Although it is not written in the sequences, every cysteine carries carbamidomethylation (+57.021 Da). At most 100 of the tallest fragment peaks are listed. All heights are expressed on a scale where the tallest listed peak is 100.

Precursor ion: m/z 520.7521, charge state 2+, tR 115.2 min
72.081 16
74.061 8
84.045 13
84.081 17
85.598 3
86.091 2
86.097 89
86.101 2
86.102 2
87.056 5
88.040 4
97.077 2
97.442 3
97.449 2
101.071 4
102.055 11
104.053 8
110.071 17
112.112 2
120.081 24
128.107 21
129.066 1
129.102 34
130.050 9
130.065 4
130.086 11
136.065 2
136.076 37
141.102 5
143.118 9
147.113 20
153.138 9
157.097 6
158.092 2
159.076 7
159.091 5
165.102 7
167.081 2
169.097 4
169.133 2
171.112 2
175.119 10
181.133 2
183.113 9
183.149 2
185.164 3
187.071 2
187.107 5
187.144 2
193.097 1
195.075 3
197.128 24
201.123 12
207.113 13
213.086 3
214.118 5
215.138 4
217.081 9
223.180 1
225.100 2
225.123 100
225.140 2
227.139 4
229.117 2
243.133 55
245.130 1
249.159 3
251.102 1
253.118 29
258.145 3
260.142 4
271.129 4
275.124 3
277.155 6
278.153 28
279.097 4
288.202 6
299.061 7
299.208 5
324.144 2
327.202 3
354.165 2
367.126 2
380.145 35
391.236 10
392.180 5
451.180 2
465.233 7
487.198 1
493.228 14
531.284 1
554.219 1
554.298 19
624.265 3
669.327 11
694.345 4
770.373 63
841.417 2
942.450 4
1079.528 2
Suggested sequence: ELEDMYLK
P(correct): 90%
Share of listed intensity explained: 43%
Cleavages seen: 4 of 7
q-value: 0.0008
Organism: Mus musculus
Neutral mass: 1039.490 Da
Order taken from the database: E1-L2, M5-L7
Annotation:
  84.045 immonium E-18
  84.081 immonium K-17
  86.097 immonium L/I
  88.040 immonium D
  102.055 a1
  104.053 immonium M
  129.102 y1-18
  130.086 y1-17
  136.076 immonium Y
  147.113 y1
  215.138 a2
  225.123 b2-18
  243.133 b2
  354.165 b3-18
  487.198 b4
  554.298 y4
  669.327 y5

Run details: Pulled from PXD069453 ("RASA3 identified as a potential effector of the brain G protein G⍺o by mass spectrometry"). This one is from Mus musculus. Sample details: material: whole brain lysate immunoprecipitate; treatment: anti-Gαo IP, GDP; dose: 100 µM nucleotide; extract: gel plug in-gel tryptic digest. The digesting enzyme was trypsin. The mass spectrometer used was Q Exactive Plus, with HCD as the fragmentation method.